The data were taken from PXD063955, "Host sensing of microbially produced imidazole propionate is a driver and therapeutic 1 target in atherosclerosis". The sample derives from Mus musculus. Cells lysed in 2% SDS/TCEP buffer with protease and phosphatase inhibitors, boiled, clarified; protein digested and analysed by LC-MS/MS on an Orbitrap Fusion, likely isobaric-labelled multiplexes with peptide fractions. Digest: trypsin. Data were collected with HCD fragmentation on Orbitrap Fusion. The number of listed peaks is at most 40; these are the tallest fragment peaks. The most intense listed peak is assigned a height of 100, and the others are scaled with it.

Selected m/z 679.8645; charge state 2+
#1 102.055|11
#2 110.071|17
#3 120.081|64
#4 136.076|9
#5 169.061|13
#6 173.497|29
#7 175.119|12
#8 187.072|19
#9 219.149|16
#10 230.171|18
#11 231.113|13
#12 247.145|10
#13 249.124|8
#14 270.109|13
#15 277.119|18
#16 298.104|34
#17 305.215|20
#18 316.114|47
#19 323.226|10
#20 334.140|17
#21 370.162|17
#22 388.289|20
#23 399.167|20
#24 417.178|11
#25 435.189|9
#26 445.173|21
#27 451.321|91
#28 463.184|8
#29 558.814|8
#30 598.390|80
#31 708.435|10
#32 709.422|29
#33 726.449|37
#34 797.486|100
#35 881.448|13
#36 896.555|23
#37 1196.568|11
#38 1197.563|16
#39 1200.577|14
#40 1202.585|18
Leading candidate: EGEFVAQFK[+304.2071]
Probability correct: 99%
PTMs: a TMTpro tag on K9; Chemical formula: C57[13C]7H96N12[15N]2O18; Backbone bonds with an ion: 7 of 8; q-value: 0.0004; Protein: Proliferation-associated protein 2G4 (Pa2g4, P50580); Taxon: Mus musculus; Stretches of unproven order: E1-G2
Interpreted peaks:
102.055,a1
120.081,Imm-F
169.061,b2-H2O
187.072,b2
219.149,int(FV-CO)
247.145,int(FV)
249.124,int(EF-CO)
277.119,int(EF)
298.104,b3-H2O
305.215,cleaved tag
316.114,b3
334.140,int(GEF)
435.189,a4
445.173,b4-H2O
451.321,y1
463.184,b4
598.390,y2
708.435,y3-H2O
709.422,y3-NH3
726.449,y3
797.486,y4
896.555,y5